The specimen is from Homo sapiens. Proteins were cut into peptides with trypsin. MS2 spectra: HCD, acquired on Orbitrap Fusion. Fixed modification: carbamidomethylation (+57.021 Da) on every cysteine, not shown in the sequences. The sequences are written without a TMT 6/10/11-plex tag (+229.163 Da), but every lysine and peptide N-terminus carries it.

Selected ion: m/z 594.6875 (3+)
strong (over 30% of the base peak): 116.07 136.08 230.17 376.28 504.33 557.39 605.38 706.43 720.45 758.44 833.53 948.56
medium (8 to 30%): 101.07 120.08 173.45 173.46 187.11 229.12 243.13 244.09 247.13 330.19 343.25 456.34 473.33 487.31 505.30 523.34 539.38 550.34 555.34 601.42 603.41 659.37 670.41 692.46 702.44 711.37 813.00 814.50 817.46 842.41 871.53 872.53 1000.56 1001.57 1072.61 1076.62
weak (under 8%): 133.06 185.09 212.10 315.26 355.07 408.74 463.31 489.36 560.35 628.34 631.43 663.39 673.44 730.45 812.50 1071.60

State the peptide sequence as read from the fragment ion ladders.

Taking the precursor at m/z 594.6875 with its charge of 3+, we get a neutral mass of 1781.041 Da.

y ions in order from the C-terminus, measured from water plus a proton (19.018):
y1 376.28: +357.26 = K(+229.16)
y2 504.33: +128.05 = Q
y3 605.38: +101.05 = T
y4 706.43: +101.05 = T
What is left from the last y ion to MH+: 1075.62 = a gap that this step does not resolve

b series read N-terminus first; origin at a proton (1.007):
b1 343.25: +342.24 = L/I with the terminal +229.16
b2 456.34: +113.09 = L/I
b3 557.39: +101.05 = T
b4 720.45: +163.06 = Y
b5 833.53: +113.08 = L/I
b6 948.56: +115.03 = D
b7 1076.62: +128.06 = Q

Assigned peptide LITYLDQTTQK, theoretical mass 1781.034 Da. Note that the steps do not separate L from I.

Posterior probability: 99%
Identified fragments: 101.07 [immonium Q], 136.08 [immonium Y], 229.12 [int(LD)], 230.17 [whole tag], 244.09 [int(DQ)], 315.26 [a1], 343.25 [b1], 376.28 [y1], 408.74 [y5-18^2+], 456.34 [b2], 487.31 [y2-17], 504.33 [y2], 539.38 [b3-18], 557.39 [b3], 605.38 [y3], 692.46 [a4], 702.44 [b4-18], 706.43 [y4], 720.45 [b4], 817.46 [y5-17], 833.53 [b5], 948.56 [b6], 1076.62 [b7]
Likely interfering peptide: FQPGVLEAP/2 at m/z 593.84, with 116.07 [y1], 187.11 [y2], 505.30 [b2], 659.37 [b4], 758.44 [b5], 871.53 [b6], 1000.56 [b7], 1071.60 [b8]